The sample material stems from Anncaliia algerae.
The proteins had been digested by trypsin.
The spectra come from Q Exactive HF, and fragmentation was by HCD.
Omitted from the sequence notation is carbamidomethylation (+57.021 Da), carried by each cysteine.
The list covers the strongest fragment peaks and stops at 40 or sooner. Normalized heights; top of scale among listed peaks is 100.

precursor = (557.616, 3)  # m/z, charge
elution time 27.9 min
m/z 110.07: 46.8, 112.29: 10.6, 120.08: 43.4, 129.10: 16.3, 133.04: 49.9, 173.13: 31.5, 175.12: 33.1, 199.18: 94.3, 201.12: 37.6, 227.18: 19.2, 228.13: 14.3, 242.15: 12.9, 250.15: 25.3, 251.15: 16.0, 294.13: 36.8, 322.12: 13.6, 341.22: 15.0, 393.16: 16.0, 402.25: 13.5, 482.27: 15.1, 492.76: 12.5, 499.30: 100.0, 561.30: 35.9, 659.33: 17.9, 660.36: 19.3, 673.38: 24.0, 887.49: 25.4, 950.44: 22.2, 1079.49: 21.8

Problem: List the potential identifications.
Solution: LIDLHESGFCPLNR
Match probability: 99%
Other possibilities: none in contention

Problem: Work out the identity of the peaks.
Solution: 499.30 -> y4, 199.18 -> a2, 133.04 -> imm(C(cam)), 110.07 -> imm(H), 120.08 -> imm(F), 175.12 -> y1, 250.15 -> y4(2+), 950.44 -> y8, 1079.49 -> y9, 227.18 -> b2, 659.33 -> y5, 251.15 -> internal LH, 482.27 -> y4-NH3, 228.13 -> internal LN, 402.25 -> y3